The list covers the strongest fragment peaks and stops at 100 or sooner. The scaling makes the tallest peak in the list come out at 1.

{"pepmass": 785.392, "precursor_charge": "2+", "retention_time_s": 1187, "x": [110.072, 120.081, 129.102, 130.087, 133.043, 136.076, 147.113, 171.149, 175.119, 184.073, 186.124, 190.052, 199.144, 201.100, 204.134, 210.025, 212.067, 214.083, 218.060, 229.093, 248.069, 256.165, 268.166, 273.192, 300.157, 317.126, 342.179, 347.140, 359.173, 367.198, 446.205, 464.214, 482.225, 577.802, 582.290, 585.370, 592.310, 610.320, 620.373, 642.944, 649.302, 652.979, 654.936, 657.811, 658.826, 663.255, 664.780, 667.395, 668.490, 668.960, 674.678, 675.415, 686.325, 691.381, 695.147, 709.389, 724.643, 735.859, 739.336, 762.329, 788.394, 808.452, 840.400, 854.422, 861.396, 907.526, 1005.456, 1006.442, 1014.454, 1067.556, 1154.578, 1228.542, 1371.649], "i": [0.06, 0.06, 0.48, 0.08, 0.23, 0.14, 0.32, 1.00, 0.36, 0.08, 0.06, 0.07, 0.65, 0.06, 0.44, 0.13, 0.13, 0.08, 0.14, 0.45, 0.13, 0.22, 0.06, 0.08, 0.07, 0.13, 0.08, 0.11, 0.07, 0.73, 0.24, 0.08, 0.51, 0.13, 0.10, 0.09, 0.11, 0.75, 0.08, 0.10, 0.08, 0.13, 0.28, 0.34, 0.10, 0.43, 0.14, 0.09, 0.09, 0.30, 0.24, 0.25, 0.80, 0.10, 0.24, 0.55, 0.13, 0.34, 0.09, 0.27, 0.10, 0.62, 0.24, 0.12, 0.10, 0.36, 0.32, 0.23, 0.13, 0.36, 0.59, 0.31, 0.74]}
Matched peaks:
y1-H2O	129.102
y1-NH3	130.087
imm(C(cam))	133.043
imm(Y)	136.076
y1	147.113
a2	171.149
y2-H2O	186.124
b2	199.144
y2	204.134
internal GC[+57.0215]	218.060
internal C[+57.0215]S	248.069
b3	256.165
internal VGC[+57.0215]	317.126
internal SC[+57.0215]V	347.140
internal C[+57.0215]VV	359.173
y3	367.198
internal SC[+57.0215]VV	446.205
y4-H2O	464.214
y4	482.225
y10^2	577.802
y5-H2O	592.310
y5	610.320
y11-NH3^2	649.302
y11^2	657.811
b6	663.255
y12^2	686.325
y6-H2O	691.381
y6	709.389
y13^2	735.859
b7	762.329
y7	808.452
b8	861.396
y8	907.526
y9	1067.556
y10	1154.578
y12	1371.649
Suggested sequence: VVGC[+57.0215]SC[+57.0215]VVVKDYGK
Chance of being right: 0.99
Lower-ranked matches: nothing close
Bond coverage: 13 of 13
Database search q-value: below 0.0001
From protein: Small ribosomal subunit protein eS12 (RPS12, P25398)
Location: 103-116

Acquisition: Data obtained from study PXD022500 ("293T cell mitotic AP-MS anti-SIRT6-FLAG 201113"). The biological source of the sample is Homo sapiens. Peptides were generated by digestion with trypsin. Instrument: Q Exactive HF; fragmentation: HCD.